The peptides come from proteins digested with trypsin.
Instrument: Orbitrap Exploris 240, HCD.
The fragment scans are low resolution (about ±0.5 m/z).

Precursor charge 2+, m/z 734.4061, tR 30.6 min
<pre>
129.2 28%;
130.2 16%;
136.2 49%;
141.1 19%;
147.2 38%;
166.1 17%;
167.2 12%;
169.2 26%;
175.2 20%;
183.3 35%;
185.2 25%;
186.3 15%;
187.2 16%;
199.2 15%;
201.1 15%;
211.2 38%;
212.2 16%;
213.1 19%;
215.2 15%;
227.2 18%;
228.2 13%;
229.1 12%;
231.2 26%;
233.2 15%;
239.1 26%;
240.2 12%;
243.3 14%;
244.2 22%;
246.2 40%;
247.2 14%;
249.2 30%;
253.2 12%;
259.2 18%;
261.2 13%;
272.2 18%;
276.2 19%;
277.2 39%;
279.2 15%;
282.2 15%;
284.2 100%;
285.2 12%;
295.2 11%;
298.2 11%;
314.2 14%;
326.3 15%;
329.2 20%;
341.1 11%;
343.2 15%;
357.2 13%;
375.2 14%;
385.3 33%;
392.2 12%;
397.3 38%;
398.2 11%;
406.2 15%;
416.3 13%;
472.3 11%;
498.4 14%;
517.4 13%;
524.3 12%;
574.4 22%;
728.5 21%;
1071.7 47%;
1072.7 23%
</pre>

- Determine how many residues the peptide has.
  15 residues long.

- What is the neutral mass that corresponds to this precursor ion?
  1466.798 Da, found by subtracting 1.00728 from the m/z and multiplying the difference by 2.

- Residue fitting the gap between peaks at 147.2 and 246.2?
  A gap of 99.0 fits valine (V), residue mass 99.1.

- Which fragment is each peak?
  {"y1 +K": 147.2, "y2 +V": 246.2, "y4 +AV": 416.3, "y5 +T": 517.4, "y6 +G": 574.4, "y11": 1071.7, "b2 +LP": 211.2, "b3 +A": 282.2, "b4 +D": 397.3, "y1-H2O": 129.2, "a2": 183.3, "b4 iso1": 398.2, "y11 iso1": 1072.7}

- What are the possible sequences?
  LPADPSEAIGTAVVK
Certainty: 0.99